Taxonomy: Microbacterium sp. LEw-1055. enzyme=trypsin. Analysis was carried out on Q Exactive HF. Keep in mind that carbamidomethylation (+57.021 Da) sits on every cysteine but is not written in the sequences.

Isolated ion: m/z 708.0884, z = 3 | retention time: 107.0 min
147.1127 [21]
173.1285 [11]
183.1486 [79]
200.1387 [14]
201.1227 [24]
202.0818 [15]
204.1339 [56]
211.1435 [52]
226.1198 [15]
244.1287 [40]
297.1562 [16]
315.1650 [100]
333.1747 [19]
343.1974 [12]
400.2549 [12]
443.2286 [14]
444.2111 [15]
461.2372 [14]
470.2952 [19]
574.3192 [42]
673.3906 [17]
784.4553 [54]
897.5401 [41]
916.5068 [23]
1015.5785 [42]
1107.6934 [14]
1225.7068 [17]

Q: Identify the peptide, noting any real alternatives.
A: ISNIKDLLPIVDKVIQEGK (0.99)

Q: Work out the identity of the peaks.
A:
y1	147.1127
a2	173.1285
LP-CO internal	183.1486
b2	201.1227
SN internal	202.0818
y2	204.1339
LP internal	211.1435
KD internal	244.1287
b3-H2O	297.1562
b3	315.1650
y3	333.1747
VDK internal	343.1974
y4-H2O	443.2286
y4-NH3	444.2111
y4	461.2372
IKDL internal	470.2952
y5	574.3192
y6	673.3906
b7	784.4553
b8	897.5401
y8	916.5068
y9	1015.5785
y11	1225.7068

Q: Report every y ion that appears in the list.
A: y1, y2, y3, y4, y5, y6, y8, y9 and y11.